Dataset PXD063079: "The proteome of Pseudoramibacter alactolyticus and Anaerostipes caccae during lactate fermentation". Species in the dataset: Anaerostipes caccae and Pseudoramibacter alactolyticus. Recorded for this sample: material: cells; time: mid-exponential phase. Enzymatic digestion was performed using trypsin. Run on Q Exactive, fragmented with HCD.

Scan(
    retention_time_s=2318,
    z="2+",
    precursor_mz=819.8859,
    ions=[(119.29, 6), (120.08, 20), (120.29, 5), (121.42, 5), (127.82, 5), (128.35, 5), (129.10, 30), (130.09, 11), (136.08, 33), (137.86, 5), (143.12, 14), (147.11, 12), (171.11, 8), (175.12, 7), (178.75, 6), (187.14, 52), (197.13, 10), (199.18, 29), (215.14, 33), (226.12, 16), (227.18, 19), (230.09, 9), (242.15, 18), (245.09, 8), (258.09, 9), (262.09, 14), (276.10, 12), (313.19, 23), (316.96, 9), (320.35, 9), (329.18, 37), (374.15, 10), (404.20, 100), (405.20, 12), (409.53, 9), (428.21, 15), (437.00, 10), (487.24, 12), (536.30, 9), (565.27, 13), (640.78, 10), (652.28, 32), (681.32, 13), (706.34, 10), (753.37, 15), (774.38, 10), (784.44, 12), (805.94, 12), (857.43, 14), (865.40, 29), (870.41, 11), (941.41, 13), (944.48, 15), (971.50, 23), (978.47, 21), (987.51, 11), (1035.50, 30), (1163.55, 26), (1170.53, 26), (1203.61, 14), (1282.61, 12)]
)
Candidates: {"TLNM[Oxidation]QGLNVTM[Oxidation]PC[Carbamidomethyl]K": 0.99}
Formula: C66H115N19O23S3
Matched intensity: 51%
Bond coverage: 9 of 13
Source protein: Shikimate dehydrogenase (NADP(+)) (aroE, B0ME96)
Peak labels: {"129.10": "y1-18", "130.09": "y1-17", "143.12": "internal GL-28", "147.11": "y1", "171.11": "internal GL", "187.14": "a2", "197.13": "b2-18", "215.14": "b2", "262.09": "internal NM[Oxidation]", "276.10": "internal M[Oxidation]Q", "329.18": "b3", "404.20": "y3", "652.28": "y5", "774.38": "b7", "865.40": "y7", "870.41": "b8-18", "971.50": "y9-64", "978.47": "y8", "987.51": "b9", "1035.50": "y9", "1163.55": "y10"}